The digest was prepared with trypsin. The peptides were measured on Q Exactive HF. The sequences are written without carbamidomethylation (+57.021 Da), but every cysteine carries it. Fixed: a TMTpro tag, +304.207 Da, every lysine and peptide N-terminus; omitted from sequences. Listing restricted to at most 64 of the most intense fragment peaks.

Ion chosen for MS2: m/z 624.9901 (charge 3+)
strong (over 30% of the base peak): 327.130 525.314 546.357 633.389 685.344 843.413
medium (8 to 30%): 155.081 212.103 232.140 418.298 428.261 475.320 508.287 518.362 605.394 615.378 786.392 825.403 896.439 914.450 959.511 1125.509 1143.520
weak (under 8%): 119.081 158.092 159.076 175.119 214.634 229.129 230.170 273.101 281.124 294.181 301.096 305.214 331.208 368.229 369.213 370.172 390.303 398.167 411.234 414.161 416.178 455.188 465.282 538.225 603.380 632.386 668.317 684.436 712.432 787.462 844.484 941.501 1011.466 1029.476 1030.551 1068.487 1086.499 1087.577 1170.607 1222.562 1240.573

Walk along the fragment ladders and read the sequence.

Precursor record: m/z 624.9901 | charge 3+ | neutral mass 1871.948 Da.

y-ion ladder, read starting at the C-terminus, from H2O plus a proton (19.018):
y1 175.119: +156.101 = R
y2 232.140: +57.021 = G
y3 331.208: +99.068 = V
y4 428.261: +97.053 = P
y5 525.314: +97.053 = P
y6 685.344: +160.030 = C(+57.02)
y7 786.392: +101.048 = T
y8 843.413: +57.021 = G
y9 914.450: +71.037 = A
y10 1029.476: +115.026 = D
y11 1086.499: +57.023 = G
y12 1143.520: +57.021 = G
y13 1240.573: +97.053 = P
Taking the last y ion from MH+ leaves 632.38 = a stretch of undetermined residues

Series: b; read from: N-terminus; start: a proton (1.007):
b1 418.298: +417.291 = L/I with the terminal +304.21
b2 475.320: +57.022 = G
b3 546.357: +71.037 = A
b4 633.389: +87.032 = S
b6 787.462: +154.073 = a gap that could be G + P
b7 844.484: +57.022 = G
b8 959.511: +115.027 = D
b9 1030.551: +71.040 = A
b10 1087.577: +57.026 = G

The matched sequence, LGASPGGDAGTCPPVGR, has a theoretical mass of 1871.948 Da. The ladders do not distinguish L from I.

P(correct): 99%
What each peak is: {"175.119": "y1", "232.140": "y2", "331.208": "y3", "428.261": "y4", "214.634": "y4 2+", "525.314": "y5", "685.344": "y6", "786.392": "y7", "843.413": "y8", "914.450": "y9", "1029.476": "y10", "1086.499": "y11", "1143.520": "y12", "1240.573": "y13", "418.298": "b1", "475.320": "b2", "546.357": "b3", "633.389": "b4", "787.462": "b6", "844.484": "b7", "959.511": "b8", "1030.551": "b9", "1087.577": "b10", "158.092": "y1-NH3", "411.234": "y4-NH3", "508.287": "y5-NH3", "668.317": "y6-NH3", "825.403": "y8-H2O", "896.439": "y9-H2O", "1011.466": "y10-H2O", "1068.487": "y11-H2O", "1125.509": "y12-H2O", "1222.562": "y13-H2O", "615.378": "b4-H2O", "712.432": "b5-H2O", "941.501": "b8-H2O", "1170.607": "b11-H2O", "390.303": "a1", "518.362": "a3", "605.394": "a4", "155.081": "internal-PG", "159.076": "internal-AS", "212.103": "internal-PGG", "294.181": "internal-PPV", "327.130": "internal-PGGD", "398.167": "internal-PGGDA", "455.188": "internal-PGGDAG", "305.214": "tag ion"}